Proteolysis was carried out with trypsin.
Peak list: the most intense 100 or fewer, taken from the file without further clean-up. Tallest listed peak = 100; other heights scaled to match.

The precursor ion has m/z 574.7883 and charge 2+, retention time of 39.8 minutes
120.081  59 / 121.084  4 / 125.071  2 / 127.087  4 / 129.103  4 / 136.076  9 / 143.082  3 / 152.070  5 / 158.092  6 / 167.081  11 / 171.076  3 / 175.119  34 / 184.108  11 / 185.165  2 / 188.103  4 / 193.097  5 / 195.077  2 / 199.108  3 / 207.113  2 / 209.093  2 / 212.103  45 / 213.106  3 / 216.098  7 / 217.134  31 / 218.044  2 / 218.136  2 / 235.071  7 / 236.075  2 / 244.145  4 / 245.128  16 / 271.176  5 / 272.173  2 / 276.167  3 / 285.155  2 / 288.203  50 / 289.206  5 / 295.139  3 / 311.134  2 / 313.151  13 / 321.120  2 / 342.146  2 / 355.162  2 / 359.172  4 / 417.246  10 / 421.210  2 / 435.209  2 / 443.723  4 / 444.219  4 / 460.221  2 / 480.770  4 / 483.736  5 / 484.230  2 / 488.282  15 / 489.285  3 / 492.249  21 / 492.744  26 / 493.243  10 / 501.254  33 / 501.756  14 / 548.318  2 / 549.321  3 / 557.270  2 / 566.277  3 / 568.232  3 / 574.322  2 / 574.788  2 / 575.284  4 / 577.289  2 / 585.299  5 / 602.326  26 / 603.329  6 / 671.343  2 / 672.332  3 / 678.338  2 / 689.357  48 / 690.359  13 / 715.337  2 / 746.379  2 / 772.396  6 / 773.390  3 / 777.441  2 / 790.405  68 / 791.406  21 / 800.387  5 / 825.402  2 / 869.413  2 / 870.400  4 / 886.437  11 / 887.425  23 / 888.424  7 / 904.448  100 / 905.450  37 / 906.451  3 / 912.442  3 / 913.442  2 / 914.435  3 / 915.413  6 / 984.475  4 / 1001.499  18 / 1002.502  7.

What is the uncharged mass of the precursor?
From (m/z − 1.00728) × 2 we get 1147.562 Da.

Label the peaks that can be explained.
175.119  y1+
288.203  y2+
417.246  y3+
488.282  y4+
602.326  y5+
689.357  y6+
790.405  y7+
904.448  y8+
1001.499  y9+
501.254  y9++
245.128  b2+
359.172  b3+
460.221  b4+
158.092  y1-NH3+
271.176  y2-NH3+
585.299  y5-NH3+
671.343  y6-H2O+
672.332  y6-NH3+
772.396  y7-H2O+
886.437  y8-H2O+
887.425  y8-NH3+
443.723  y8-H2O++
444.219  y8-NH3++
984.475  y9-NH3+
492.249  y9-H2O++
492.744  y9-NH3++
342.146  b3-NH3+
217.134  a2+
566.277  precursor-NH3++
574.788  precursor++
184.108  int(PN-CO)
188.103  int(NT-CO)
212.103  int(PN)
216.098  int(NT)
295.139  int(PNT-H2O)
313.151  int(PNT)
120.081  imm(F)
121.084  imm(F) iso1
213.106  int(PN) iso1
218.136  a2+ iso1
289.206  y2+ iso1
489.285  y4+ iso1
493.243  y9-NH3++ iso1
501.756  y9++ iso1
603.329  y5+ iso1
690.359  y6+ iso1
791.406  y7+ iso1
888.424  y8-NH3+ iso1
905.450  y8+ iso1
906.451  y8+ iso2
1002.502  y9+ iso1

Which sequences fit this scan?
FPNTSNAELR
How sure: 99%